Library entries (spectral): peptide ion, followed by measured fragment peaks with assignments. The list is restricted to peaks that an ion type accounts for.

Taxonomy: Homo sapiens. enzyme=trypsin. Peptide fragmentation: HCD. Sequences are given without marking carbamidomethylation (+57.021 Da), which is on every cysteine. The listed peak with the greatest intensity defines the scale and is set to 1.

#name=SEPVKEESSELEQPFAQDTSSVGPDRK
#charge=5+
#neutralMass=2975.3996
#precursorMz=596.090
|Ion m/z|INTENSITY|ion|
|:-:|:-:|:-:|
|120.082|0.205|immonium F|
|129.103|0.178|y1-H2O|
|169.134|0.209|internal-PV-CO|
|189.088|0.842|a2|
|197.130|0.198|internal-PV|
|199.073|0.157|b2-H2O|
|215.140|0.084|internal-EL-CO|
|217.083|0.799|b2|
|217.135|0.523|internal-PF-CO|
|240.099|0.245|internal-EQ-H2O|
|243.135|0.211|internal-EL|
|245.130|0.291|internal-PF|
|258.110|0.120|internal-EQ|
|286.662|0.091|y5²⁺|
|303.215|0.553|y2|
|316.167|0.167|y9³⁺|
|325.225|0.092|internal-PVK|
|443.712|0.100|b8²⁺|
|454.269|0.085|internal-EPVK|
|473.754|0.098|y9²⁺|
|502.254|0.130|y14³⁺|
|515.297|0.301|y4|
|531.265|0.101|y10²⁺|
|554.308|0.087|y5-H2O|
|559.255|0.218|internal-PFAQD|
|572.318|0.998|y5|
|586.296|0.080|y11-H2O²⁺|
|586.786|0.145|y11-NH3²⁺|
|630.816|0.477|y12²⁺|
|670.350|0.123|b6|
|671.393|0.221|y6|
|704.349|0.216|y13²⁺|
|744.372|0.111|y14-NH3²⁺|
|752.877|1.000|y14²⁺|
|758.419|0.223|y7|
|808.400|0.149|y15-NH3²⁺|
|845.455|0.190|y8|
|868.407|0.099|b8-H2O|
|886.422|0.332|b8|
|946.500|0.402|y9|
|1043.516|0.078|y10-H2O|
|1061.525|0.304|y10|
|1102.498|0.188|b10|
|1260.635|0.111|y12|
$$$$
Confidence: 99%